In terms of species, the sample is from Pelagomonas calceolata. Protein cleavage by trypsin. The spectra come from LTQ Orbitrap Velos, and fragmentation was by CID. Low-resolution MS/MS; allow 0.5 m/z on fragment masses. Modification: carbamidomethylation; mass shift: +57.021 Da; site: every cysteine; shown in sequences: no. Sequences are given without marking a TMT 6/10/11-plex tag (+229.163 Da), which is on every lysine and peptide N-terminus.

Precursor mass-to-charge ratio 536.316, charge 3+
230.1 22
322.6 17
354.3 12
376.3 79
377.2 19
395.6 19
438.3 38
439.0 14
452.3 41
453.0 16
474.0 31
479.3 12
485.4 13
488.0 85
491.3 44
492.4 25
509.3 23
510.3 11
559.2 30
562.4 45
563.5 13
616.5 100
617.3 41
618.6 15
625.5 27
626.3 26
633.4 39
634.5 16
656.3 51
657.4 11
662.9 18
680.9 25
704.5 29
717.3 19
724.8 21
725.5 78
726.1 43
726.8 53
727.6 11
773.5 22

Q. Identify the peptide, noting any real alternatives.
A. QREFLAAADK [0.99]

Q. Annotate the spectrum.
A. y1 376.3 | y1 13C 377.2 | b5^2+ 452.3 | b6^2+ 488.0 | y2 491.3 | b8^2+ 559.2 | y3 562.4 | y3 13C 563.5 | b9^2+ 616.5 | y9^2+ or b3-18 625.5 | y4 633.4 | y4 13C 634.5 | y5 704.5 | b4-17 773.5

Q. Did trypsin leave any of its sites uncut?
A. Yes; the enzyme missed 1, after R2.

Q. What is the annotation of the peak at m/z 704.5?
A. The signal at m/z 704.5 is annotated y5: the last 5 residues (AAADK), charge 1+.